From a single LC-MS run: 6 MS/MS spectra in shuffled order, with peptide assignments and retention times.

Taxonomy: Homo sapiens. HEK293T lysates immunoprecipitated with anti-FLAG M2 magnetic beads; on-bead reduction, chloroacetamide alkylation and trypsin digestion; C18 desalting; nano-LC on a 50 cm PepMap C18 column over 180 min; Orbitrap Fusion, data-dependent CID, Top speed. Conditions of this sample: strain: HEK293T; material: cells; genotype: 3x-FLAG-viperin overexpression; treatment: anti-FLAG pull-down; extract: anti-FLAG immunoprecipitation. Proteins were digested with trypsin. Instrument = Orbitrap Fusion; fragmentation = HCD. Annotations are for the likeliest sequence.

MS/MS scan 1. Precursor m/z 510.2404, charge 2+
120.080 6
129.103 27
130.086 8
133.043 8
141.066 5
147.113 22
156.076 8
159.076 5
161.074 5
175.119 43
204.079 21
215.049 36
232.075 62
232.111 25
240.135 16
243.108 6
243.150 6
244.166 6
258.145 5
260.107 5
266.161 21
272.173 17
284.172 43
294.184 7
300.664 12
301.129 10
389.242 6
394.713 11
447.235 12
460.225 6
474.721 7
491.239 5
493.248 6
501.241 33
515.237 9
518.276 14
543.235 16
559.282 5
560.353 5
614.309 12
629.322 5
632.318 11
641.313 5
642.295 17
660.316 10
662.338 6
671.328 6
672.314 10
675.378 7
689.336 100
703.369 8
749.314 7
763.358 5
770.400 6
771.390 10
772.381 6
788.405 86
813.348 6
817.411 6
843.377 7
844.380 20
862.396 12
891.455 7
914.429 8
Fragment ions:
- y1 +K, 147.113
- y2 +H, 284.172
- y3 +Y, 447.235
- y4 +A, 518.276
- y5 +N, 632.318
- y6 +G, 689.336
- y7 +V, 788.405
- y8²⁺ +C(cam), 474.721
- b2 +AC(cam), 232.075
- y1-H2O, 129.103
- y1-NH3, 130.086
- y2-H2O, 266.161
- y6-NH3, 672.314
- a2, 204.079
- internal C(cam)V-CO, 232.111
- internal GNA, 243.108
- internal C(cam)V, 260.107
- internal YH, 301.129
- immonium C(cam), 133.043
Best hit: AC(cam)VGNAYHK (confidence 99%)
tR = 30.9 min

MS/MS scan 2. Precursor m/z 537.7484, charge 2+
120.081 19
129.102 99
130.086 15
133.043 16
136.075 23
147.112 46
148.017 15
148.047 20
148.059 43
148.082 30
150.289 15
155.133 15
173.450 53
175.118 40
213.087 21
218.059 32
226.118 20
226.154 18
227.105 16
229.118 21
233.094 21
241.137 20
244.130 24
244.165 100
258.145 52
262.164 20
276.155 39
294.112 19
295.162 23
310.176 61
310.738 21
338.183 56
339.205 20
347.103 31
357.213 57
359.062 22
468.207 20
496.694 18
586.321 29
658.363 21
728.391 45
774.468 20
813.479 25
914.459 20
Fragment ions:
- y1 +K, 147.112
- y2 +P, 244.165
- y5 +LND, 586.321
- y7 +AA, 728.391
- y9 +GE, 914.459
- b2 +C(cam)G, 218.059
- b3 +E, 347.103
- y1-H2O, 129.102
- y1-NH3, 130.086
- y2-H2O, 226.154
- a1, 133.043
Best hit: C(cam)GEAALNDPK (confidence 99%)
tR = 41.0 min

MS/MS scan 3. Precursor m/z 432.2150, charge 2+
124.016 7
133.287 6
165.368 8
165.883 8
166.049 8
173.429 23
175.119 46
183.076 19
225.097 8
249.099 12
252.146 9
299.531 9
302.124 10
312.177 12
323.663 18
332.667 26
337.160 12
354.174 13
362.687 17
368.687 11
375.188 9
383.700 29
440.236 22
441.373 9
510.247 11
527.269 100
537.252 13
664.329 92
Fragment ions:
- y1 +R, 175.119
- y2 +H, 312.177
- y3 +Q, 440.236
- y4 +S, 527.269
- y5 +H, 664.329
- y5²⁺, 332.667
- b3 +AQH, 337.160
- y5-H2O²⁺, 323.663
- b2-NH3, 183.076
- internal HS, 225.097
Best hit: AQHSQHR (confidence 99%)
tR = 19.7 min

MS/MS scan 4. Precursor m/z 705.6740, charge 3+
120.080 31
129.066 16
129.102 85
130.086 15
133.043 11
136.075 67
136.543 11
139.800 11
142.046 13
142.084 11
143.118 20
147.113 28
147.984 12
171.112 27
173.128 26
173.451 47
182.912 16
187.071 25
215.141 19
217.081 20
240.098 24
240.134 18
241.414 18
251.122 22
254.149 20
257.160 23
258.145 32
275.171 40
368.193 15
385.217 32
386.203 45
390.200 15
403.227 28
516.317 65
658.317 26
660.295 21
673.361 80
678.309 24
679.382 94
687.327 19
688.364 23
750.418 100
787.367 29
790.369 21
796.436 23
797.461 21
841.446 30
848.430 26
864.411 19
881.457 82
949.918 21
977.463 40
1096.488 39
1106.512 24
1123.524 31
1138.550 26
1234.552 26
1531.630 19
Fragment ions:
- y1 +K, 147.113
- y2 +Q, 275.171
- y3 +Q, 403.227
- y4 +L, 516.317
- y5 +Y, 679.382
- y6 +A, 750.418
- y7 +M, 881.457
- y9 +EQ, 1138.550
- b2 +LG, 171.112
- b7, 848.430
- b8 +E, 977.463
- b9 +E, 1106.512
- b10 +Q, 1234.552
- y1-H2O, 129.102
- y1-NH3, 130.086
- y2-H2O, 257.160
- y2-NH3, 258.145
- y3-H2O, 385.217
- y3-NH3, 386.203
- y7-NH3, 864.411
- a2, 143.118
- internal GE, 187.071
- immonium Y, 136.075
Best hit: LGEEQKYEEQMAYLQQK (confidence 99%)
tR = 84.6 min

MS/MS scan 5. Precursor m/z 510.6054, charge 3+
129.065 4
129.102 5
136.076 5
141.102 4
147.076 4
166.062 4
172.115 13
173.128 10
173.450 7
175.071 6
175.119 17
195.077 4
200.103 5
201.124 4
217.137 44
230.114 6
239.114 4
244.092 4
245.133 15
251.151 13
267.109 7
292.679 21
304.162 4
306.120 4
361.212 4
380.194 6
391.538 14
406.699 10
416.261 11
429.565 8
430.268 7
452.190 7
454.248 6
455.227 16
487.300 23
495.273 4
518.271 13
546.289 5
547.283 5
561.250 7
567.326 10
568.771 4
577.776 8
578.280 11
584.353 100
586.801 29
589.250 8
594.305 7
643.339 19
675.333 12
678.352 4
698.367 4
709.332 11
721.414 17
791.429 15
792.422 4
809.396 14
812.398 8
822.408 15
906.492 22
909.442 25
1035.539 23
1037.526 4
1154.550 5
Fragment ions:
- y1 +R, 175.119
- y3 +QL, 416.261
- y4 +A, 487.300
- y5 +P, 584.353
- y5²⁺, 292.679
- y6 +H, 721.414
- y6²⁺, 361.212
- y8 +GQ, 906.492
- y9 +E, 1035.539
- y9²⁺, 518.271
- y10²⁺ +H, 586.801
- y10³⁺, 391.538
- y11²⁺ +L, 643.339
- b2 +ML, 245.133
- b4 +LH, 495.273
- b7 +EGQ, 809.396
- b12²⁺, 678.352
- y5-NH3, 567.326
- y10-NH3²⁺, 578.280
- a2, 217.137
- internal AQ, 200.103
- internal HE-CO, 239.114
- internal LH, 251.151
- internal HE, 267.109
- internal LHE, 380.194
- internal HEGQ, 452.190
Best hit: MLLHEGQHPAQLR (confidence 99%)
tR = 51.0 min

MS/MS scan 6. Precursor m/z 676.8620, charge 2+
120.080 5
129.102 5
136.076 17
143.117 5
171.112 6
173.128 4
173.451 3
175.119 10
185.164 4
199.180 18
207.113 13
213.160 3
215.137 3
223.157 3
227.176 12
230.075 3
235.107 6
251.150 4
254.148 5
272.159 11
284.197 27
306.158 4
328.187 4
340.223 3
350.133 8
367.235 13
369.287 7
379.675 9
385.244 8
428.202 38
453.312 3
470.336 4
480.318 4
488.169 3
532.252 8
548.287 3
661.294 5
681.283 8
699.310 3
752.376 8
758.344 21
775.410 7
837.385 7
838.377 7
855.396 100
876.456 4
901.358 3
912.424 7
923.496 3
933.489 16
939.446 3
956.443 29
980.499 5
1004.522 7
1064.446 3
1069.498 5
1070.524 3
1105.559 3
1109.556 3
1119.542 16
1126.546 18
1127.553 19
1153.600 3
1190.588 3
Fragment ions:
- y1 +R, 175.119
- y6, 532.252
- y7 +E, 661.294
- y8 +P, 758.344
- y8²⁺, 379.675
- y9 +P, 855.396
- y9²⁺, 428.202
- y10 +T, 956.443
- y12 +GL, 1126.546
- b2 +LL, 227.176
- b3 +G, 284.197
- y9-H2O, 837.385
- y9-NH3, 838.377
- b5-H2O, 480.318
- a2, 199.180
- internal LG-CO, 143.117
- internal LG, 171.112
- internal LT, 215.137
- internal GLT-H2O, 254.148
- internal GLT, 272.159
- internal LGLT, 385.244
- y12+i, 1127.553
Best hit: LLGLTPPEGGAGDR (confidence 99%)
tR = 94.0 min